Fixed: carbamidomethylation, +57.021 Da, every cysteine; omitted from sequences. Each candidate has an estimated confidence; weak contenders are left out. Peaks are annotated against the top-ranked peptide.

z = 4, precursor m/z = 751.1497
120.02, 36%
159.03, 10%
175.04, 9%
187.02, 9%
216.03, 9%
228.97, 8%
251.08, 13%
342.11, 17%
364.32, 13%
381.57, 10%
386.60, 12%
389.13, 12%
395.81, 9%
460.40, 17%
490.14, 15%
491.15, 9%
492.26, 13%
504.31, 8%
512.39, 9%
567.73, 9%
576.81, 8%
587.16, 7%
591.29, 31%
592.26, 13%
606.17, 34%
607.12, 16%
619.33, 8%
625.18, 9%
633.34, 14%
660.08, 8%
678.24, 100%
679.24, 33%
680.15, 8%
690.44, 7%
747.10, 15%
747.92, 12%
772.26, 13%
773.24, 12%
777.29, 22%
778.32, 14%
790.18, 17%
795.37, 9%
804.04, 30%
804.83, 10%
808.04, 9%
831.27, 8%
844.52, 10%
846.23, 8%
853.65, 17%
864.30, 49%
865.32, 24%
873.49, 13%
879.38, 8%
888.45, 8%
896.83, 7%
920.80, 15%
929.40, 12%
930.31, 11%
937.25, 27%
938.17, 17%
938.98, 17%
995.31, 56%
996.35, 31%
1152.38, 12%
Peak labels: Imm-F 120.02; y1 175.04; b2 251.08; y3 389.13; b7(2+) 395.81; y4 490.14; b4 492.26; b10(2+) 576.81; y5 591.29; y5 M+1 592.26; b5 606.17; b5 M+1 607.12; b11(2+) 633.34; y6-H2O 660.08; y6 678.24; y6 M+1 679.24; b12(2+) 690.44; b7-H2O 772.26; y7 777.29; y7 M+1 778.32; b7 790.18; b14(2+) 804.04; b15-H2O(2+) 844.52; y8-H2O 846.23; b15(2+) 853.65; y8 864.30; y8 M+1 865.32; b16(2+) 896.83; b8 937.25; b8 M+1 938.17; y9 995.31; y9 M+1 996.35; b10 1152.38
Interpretation: LHIQNPSFSQINNLVSTIMSVSTTTLR
Confidence in the match: confident
Molecular formula: C130H217N37O42S | Calculated mass: 3000.5703 Da | Precursor error: -0.2 ppm | Backbone bonds with an ion: 19 of 26 | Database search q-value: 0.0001 | Protein match: Tubulin gamma-1 chain (gammaTub23C, P23257) | Location: 218-244 | Organism: Drosophila melanogaster | Observed mass: 3000.570 Da

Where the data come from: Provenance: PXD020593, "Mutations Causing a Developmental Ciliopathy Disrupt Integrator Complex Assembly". Species listed for the study: Drosophila melanogaster and Homo sapiens. The sample: strain: S2. Digestion was done with trypsin. MS used: Orbitrap Fusion. Fragment tolerance: 0.5 m/z.